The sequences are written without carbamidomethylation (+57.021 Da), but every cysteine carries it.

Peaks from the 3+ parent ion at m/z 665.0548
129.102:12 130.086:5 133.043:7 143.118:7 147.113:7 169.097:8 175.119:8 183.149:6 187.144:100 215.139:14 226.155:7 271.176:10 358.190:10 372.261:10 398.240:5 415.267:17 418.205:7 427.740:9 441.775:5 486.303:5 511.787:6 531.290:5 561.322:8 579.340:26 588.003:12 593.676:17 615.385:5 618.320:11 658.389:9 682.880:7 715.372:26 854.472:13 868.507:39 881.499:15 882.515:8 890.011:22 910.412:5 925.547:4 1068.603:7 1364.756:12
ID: TIPITREEKPAVTAAPK[Carbamyl]K
ID confidence: toss-up, 40%
Assigned peaks: 147.113 y1; 415.267 y3; 486.303 y4; 658.389 y6; 925.547 y9; 561.322 y15+++; 890.011 y16++; 593.676 y16+++; 215.139 b2; 1068.603 b9; 129.102 y1-H2O; 130.086 y1-NH3; 398.240 y3-NH3; 881.499 y16-NH3++; 187.144 a2; 169.097 int(PA); 226.155 int(KP)

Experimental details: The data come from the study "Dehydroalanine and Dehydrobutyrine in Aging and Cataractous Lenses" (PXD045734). Organism of origin: Homo sapiens. enzyme=trypsin. The fragmentation method was HCD, and the measurements were made on Q Exactive.